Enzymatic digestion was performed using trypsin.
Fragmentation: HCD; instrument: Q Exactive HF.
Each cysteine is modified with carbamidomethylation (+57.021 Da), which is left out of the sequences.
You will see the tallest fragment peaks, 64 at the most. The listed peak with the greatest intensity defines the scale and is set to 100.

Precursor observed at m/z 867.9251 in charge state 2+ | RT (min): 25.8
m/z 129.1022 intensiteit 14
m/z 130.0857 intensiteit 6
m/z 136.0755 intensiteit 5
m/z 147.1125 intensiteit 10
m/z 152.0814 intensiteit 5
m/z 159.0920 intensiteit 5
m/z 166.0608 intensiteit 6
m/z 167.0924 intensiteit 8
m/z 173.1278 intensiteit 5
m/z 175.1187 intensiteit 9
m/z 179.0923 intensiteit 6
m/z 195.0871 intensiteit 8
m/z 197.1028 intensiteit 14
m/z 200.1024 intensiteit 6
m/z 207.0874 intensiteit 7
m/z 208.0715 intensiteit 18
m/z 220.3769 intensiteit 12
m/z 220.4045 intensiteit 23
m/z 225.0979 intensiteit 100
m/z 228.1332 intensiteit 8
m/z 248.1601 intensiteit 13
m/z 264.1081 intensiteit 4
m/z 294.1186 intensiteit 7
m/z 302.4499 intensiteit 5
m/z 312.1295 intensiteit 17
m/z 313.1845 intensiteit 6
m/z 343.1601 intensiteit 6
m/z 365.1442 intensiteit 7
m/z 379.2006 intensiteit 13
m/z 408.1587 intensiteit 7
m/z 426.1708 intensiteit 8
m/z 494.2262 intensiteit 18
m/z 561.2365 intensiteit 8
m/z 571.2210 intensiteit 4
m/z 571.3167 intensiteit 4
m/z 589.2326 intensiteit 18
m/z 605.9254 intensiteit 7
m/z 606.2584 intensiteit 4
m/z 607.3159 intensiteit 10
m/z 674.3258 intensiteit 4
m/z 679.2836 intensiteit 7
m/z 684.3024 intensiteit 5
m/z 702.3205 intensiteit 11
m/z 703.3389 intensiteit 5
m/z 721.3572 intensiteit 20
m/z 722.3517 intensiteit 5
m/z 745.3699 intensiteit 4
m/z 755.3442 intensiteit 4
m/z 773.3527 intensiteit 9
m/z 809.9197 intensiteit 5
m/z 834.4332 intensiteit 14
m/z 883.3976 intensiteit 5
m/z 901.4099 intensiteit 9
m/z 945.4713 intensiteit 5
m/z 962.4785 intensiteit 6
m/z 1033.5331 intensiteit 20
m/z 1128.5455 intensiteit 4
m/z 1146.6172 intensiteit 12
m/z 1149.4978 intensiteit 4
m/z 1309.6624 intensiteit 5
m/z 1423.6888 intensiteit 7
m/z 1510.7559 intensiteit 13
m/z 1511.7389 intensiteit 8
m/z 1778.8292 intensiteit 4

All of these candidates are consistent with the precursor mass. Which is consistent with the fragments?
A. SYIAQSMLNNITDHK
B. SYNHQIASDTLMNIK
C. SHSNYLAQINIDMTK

Option C, SHSNYLAQINIDMTK. Matched b and y fragment ions: 1 for A, 4 for B and 20 for C.

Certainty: secure
Marked peaks:
147.1125	y1 +K
248.1601	y2 +T
379.2006	y3 +M
494.2262	y4 +D
607.3159	y5 +I
721.3572	y6 +N
834.4332	y7 +I
962.4785	y8 +Q
1033.5331	y9 +A
1146.6172	y10 +L
1309.6624	y11 +Y
1510.7559	y13 +SN
225.0979	b2 +SH
312.1295	b3 +S
426.1708	b4 +N
589.2326	b5 +Y
702.3205	b6 +L
773.3527	b7 +A
901.4099	b8 +Q
1128.5455	b10 +IN
129.1022	y1-H2O
130.0857	y1-NH3
703.3389	y6-H2O
945.4713	y8-NH3
207.0874	b2-H2O
294.1186	b3-H2O
408.1587	b4-H2O
571.2210	b5-H2O
684.3024	b6-H2O
755.3442	b7-H2O
883.3976	b8-H2O
197.1028	a2
561.2365	a5
674.3258	a6
200.1024	int AQ
228.1332	int IN
313.1845	int LAQ
343.1601	int NID
365.1442	int SNY
136.0755	imm Y